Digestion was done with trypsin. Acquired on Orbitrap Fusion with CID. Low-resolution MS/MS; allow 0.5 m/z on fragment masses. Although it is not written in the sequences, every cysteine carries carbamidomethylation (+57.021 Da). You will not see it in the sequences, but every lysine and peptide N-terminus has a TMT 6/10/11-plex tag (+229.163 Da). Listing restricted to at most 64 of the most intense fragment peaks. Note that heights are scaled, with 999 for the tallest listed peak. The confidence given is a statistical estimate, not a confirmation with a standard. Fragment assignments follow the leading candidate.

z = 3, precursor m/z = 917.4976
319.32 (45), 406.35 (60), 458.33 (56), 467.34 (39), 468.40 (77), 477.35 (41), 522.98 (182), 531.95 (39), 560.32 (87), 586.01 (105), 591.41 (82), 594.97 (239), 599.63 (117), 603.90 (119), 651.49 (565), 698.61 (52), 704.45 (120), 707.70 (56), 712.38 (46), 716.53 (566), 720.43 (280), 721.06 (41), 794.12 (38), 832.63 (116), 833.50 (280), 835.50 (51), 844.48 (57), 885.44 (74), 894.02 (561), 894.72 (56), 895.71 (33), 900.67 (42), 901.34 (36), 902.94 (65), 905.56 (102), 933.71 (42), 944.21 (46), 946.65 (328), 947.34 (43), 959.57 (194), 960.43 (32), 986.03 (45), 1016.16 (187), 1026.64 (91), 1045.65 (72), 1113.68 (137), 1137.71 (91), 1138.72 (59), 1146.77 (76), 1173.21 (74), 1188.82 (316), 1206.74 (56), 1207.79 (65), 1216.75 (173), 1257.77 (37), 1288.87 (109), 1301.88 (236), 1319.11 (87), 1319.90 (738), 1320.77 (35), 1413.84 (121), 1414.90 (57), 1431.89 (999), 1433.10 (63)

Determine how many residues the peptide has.
Residues: 24.

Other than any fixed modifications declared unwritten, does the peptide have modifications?
No, none.

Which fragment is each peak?
y3 +GSR 319.32
y4 +S 406.35
y5 +A 477.35
y7 +NE 720.43
y8 +I 833.50
y9 +I 946.65
y11 +TV 1146.77
y14 +PTS 1431.89
y14^2 716.53
b3 +YVV 591.41
b4 +L 704.45
b5 +Q 832.63
b6 +T 933.71
b9 +EGS 1206.74
b9^2 603.90
b10 +I 1319.90
b16^2 959.57
b17^2 +I 1016.16
b19^2 +NE 1137.71
b20^2 +A 1173.21
b23^2 +SGS 1288.87
y14-H2O 1413.84
y18-H2O^2 900.67
b9-H2O 1188.82
b10-H2O 1301.88
b13-H2O^2 794.12
b15-H2O^2 894.02
b21-H2O^2 1207.79
b21^2 or y12-NH3 1216.75
b10 iso1 1320.77
y14-H2O iso1 1414.90

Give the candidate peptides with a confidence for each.
YVVLQTEGSIPTSTVIINEASGSR
Estimated probability: 99%
Close rivals: nothing close